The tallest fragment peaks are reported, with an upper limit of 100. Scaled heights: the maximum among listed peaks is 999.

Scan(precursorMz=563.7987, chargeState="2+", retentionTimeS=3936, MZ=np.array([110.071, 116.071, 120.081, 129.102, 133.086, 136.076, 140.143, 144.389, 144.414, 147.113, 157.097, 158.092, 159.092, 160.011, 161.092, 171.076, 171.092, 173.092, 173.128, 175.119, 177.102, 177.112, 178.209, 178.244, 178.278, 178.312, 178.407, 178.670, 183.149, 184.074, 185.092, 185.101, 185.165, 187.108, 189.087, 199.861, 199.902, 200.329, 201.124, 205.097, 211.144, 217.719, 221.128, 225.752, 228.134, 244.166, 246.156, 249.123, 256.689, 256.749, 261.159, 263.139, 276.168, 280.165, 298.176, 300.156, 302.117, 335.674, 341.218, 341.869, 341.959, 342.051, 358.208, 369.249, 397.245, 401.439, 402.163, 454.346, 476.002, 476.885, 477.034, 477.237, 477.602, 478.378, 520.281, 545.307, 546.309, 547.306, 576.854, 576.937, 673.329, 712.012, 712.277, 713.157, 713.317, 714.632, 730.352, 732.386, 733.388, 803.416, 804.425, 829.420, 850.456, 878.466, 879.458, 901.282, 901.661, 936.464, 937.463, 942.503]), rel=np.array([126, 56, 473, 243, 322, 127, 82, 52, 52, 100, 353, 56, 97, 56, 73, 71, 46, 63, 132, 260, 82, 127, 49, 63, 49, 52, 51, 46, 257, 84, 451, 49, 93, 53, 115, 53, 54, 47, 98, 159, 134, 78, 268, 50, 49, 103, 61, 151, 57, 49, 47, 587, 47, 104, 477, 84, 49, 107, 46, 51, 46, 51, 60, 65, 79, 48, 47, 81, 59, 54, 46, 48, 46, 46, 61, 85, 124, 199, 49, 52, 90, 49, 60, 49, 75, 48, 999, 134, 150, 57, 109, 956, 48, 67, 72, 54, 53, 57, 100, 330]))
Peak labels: y(1) (175.12); y(2) (276.17); y(5) (673.33); y(6) (730.35); y(7) (829.42); y(8) (942.50); y(9)^2+ (520.28); b(2) (185.09); b(3) (298.18); b(4) (397.25); y(1)-NH3 (158.09); b(3)-H2O (280.17); a(2) (157.10); a(4) (369.25); immonium F (120.08); immonium Y (136.08)
Interpretation: SPIVGSYFTR
Certainty: confident, 99%
Modified residues: none; Formula: C52H79N13O15; Calculated monoisotopic mass: 1125.5819 Da; Mass error: +0.9 ppm; Intensity explained: 40%; Cleavages seen: 7 of 9; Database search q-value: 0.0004; Source protein: Glycogen debranching enzyme (A0A0F7SJN9); Taxon: Phaffia rhodozyma

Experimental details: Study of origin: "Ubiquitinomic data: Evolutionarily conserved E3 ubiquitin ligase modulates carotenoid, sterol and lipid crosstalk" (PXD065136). Species of origin: Phaffia rhodozyma. The proteins had been digested by trypsin. Tandem mass spectra were obtained on Q Exactive HF-X by means of HCD fragmentation.